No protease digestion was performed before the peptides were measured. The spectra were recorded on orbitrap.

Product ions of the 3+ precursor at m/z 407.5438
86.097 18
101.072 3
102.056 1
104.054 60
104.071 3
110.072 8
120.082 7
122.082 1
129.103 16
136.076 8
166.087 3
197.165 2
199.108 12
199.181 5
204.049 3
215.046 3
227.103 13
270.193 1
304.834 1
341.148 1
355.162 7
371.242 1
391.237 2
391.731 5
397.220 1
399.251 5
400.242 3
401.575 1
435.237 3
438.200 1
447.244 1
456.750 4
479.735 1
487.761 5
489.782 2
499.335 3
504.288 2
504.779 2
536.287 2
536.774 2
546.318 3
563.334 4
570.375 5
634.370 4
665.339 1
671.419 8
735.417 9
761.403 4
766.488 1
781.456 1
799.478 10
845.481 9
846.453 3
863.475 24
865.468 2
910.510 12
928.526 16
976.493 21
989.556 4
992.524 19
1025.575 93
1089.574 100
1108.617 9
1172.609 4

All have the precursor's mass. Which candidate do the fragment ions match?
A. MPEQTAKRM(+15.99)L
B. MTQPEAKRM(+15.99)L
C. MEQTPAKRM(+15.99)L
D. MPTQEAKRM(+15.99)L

The answer is A. b and y ions with a match: 7 for A, 4 for B, 4 for C and 5 for D.

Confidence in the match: 0.99
Assigned peaks:
ion	m/z
immonium L/I	86.097
immonium Q	101.072
immonium E	102.056
immonium M	104.054
int(PE-CO)	199.108
int(PE)	227.103
int(PEQ)	355.162
y3-CH4SO	371.242
y3	435.237
y8-H2O^2	487.761
y4-CH4SO	499.335
y9-H2O^2	536.287
y9-NH3^2	536.774
y4	563.334
y5-CH4SO	570.375
y5	634.370
y6-CH4SO	671.419
y6	735.417
y7-CH4SO	799.478
y7-NH3	846.453
y7	863.475
y8-CH4SO	928.526
y8	992.524
y9-CH4SO	1025.575
y9	1089.574